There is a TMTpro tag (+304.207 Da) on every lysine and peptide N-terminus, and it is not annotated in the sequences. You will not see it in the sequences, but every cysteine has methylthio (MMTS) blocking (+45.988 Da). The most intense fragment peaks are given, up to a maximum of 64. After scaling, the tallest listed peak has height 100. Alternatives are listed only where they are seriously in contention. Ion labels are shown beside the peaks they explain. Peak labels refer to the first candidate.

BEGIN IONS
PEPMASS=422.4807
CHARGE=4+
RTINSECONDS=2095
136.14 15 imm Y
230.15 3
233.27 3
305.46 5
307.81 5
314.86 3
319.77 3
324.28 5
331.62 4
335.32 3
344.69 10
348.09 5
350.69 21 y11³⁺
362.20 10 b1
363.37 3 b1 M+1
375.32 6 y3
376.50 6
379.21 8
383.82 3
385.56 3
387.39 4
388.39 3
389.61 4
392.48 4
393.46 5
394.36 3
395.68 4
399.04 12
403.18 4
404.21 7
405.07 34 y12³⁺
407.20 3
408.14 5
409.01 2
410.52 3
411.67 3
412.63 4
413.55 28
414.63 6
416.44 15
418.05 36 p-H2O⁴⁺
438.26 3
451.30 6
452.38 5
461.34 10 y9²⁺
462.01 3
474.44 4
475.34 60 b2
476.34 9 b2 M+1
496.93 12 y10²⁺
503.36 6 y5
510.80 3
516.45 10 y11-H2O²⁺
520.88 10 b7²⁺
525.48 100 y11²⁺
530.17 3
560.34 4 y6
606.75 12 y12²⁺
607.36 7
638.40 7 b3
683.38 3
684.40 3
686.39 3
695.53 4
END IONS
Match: GLYGAHHSGGASLR - very high, 99%
Molecular formula: C67[13C]7H116N22[15N]2O21
Calculated mass: 1685.8922 Da
Bonds covered: 9 of 13
Observed mass: 1685.894 Da

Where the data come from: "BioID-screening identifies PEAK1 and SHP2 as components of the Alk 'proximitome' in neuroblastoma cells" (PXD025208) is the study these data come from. The sample was sourced from Homo sapiens. Sample details: strain: neuroblastoma cell line expressing inducible ALK-BirA*; material: cells; extract: streptavidin pull-down of biotinylated proteins. Digestion protease: trypsin. For these measurements the instrument was Orbitrap Fusion Lumos and fragmentation was done by CID. MS2 resolution: low (0.5 m/z tolerance).